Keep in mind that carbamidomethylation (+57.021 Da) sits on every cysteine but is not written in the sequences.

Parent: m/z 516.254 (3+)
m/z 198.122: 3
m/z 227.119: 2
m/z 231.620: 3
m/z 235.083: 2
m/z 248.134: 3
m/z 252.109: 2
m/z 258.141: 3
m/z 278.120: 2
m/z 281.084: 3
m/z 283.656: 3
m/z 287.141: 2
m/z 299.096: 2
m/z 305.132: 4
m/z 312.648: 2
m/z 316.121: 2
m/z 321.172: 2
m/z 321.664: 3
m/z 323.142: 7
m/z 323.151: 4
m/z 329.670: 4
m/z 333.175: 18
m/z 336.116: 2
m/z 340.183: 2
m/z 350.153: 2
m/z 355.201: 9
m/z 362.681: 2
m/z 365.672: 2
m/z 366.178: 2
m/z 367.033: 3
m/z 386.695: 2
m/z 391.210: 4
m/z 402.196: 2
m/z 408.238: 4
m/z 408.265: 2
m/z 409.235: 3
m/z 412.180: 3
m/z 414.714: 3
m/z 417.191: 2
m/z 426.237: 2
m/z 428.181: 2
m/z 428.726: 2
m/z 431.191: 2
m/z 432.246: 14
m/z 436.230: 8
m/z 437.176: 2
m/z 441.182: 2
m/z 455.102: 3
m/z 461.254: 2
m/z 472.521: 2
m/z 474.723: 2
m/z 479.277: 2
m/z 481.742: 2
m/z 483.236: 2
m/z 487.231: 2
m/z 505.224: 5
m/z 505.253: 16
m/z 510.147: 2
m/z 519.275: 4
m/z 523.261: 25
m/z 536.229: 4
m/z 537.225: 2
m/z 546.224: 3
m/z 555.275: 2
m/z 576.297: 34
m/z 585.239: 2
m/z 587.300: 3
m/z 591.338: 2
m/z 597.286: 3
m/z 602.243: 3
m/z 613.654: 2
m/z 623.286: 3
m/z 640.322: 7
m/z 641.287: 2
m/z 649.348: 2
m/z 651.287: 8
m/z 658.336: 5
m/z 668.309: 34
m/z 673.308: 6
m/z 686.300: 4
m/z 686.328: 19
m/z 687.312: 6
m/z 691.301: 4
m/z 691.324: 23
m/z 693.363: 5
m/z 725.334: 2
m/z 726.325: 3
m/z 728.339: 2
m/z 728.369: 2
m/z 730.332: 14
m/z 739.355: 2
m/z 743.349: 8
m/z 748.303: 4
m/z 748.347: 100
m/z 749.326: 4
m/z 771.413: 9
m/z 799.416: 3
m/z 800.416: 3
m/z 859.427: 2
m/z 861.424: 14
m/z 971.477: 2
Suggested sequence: ANHLSYLGDGSVGEK 0.99
Bond coverage: 10 of 14; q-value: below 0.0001; Source protein: Bifunctional protein GlmU (glmU, B8GYT1); Location: 354-368
Interpreted peaks: y(3) 333.18, y(4) 432.25, y(5) 519.28, y(6) 576.30, y(7) 691.32, y(8) 748.35, y(9) 861.42, b(3) 323.14, b(4) 436.23, b(5) 523.26, b(6) 686.33, b(7) 799.42, b(8) 2+ 428.73, b(9) 971.48, y(2)-H2O 258.14, y(7)-H2O 673.31, y(8)-H2O 730.33, y(8)-H2O 2+ 365.67, b(3)-H2O 305.13, b(5)-H2O 505.25, b(6)-H2O 668.31, b(7)-H2O 2+ 391.21, a(4) 408.24, a(7) 771.41, NH internal 252.11

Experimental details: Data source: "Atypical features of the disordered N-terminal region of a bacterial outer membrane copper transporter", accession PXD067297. The analysed material came from Caulobacter vibrioides NA1000. The protease used was trypsin. Acquisition instrument: timsTOF Pro.